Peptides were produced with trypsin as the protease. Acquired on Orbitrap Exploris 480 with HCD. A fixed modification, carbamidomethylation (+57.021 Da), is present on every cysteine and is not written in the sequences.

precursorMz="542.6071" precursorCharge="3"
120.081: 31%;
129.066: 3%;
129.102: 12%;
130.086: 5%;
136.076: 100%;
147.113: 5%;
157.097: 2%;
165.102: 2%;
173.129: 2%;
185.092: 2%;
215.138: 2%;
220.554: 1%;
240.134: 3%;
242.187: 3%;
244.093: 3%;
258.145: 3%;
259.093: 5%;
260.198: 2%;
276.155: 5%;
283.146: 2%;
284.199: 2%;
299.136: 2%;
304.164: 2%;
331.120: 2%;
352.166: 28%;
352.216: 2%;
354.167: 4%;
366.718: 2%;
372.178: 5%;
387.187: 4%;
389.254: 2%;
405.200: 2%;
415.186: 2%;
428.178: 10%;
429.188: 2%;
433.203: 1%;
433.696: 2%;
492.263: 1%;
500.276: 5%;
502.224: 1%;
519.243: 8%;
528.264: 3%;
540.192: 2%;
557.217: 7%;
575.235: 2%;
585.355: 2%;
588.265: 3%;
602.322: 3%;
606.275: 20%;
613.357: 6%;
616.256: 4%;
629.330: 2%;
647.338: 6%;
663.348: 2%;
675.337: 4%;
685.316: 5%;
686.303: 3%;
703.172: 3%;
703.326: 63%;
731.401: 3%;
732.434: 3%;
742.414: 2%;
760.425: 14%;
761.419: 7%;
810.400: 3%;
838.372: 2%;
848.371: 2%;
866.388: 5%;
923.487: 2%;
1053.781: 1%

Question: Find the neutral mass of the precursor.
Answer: 1624.799 Da, calculated as (m/z − 1.00728) × 3.

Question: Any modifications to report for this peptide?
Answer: No, none.

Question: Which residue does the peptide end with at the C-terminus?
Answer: Residue: lysine (K).

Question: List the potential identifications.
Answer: IKEELFYPSNEEK
Certainty: 99%

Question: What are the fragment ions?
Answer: 120.081: F immonium, 129.102: y(1)-H2O+, 130.086: y(1)-NH3+, 136.076: Y immonium, 147.113: y(1)+, 157.097: int. PS-CO, 185.092: int. PS, 242.187: b(2)+, 244.093: int. NE, 258.145: y(2)-H2O+, 259.093: int. EE, 276.155: y(2)+, 299.136: int. PSN, 352.166: y(6)++, 354.167: int. EEL-H2O, 372.178: int. EEL, 387.187: y(3)-H2O+, 405.200: y(3)+, 428.178: int. PSNE, 433.696: y(7)++, 500.276: b(4)+, 519.243: y(4)+, 557.217: int. PSNEE, 588.265: y(5)-H2O+, 606.275: y(5)+, 613.357: b(5)+, 685.316: y(6)-H2O+, 686.303: y(6)-NH3+, 703.326: y(6)+, 732.434: a(6)+, 742.414: b(6)-H2O+, 760.425: b(6)+, 848.371: y(7)-H2O+, 866.388: y(7)+, 923.487: b(7)+

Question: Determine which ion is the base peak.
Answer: m/z 136.076 is labelled Y immonium, which refers to the immonium ion of tyrosine.

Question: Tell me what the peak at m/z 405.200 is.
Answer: m/z: 405.200 | Ion: y(3)+ | Description: the last 3 residues (EEK), charge 1+

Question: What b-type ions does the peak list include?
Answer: b2, b4, b5, b6 and b7.

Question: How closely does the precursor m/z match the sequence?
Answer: We calculate m/z 542.6068, so the error is +0.6 ppm.